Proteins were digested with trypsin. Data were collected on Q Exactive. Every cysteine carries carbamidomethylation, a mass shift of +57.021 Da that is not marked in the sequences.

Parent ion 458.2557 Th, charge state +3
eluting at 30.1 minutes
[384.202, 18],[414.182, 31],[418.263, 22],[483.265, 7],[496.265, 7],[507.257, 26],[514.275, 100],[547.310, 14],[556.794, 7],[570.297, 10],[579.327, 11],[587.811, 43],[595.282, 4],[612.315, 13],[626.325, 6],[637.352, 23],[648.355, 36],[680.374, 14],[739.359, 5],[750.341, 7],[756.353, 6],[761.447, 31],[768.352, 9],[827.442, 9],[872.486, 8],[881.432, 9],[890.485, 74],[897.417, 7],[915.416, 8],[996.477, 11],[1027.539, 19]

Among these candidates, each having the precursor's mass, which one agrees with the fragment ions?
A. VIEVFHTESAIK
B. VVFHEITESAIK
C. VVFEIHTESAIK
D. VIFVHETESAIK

Candidate B: VVFHEITESAIK. Matched b and y ion counts: 4 for A, 11 for B, 7 for C and 5 for D.

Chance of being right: 99%
What each peak is: VFH internal = 384.202; y4 = 418.263; b4 = 483.265; y9 2+ = 514.275; y5 = 547.310; y10 2+ = 587.811; b5 = 612.315; y11 2+ = 637.352; y6 = 648.355; y7 = 761.447; y8-H2O = 872.486; y8 = 890.485; y9 = 1027.539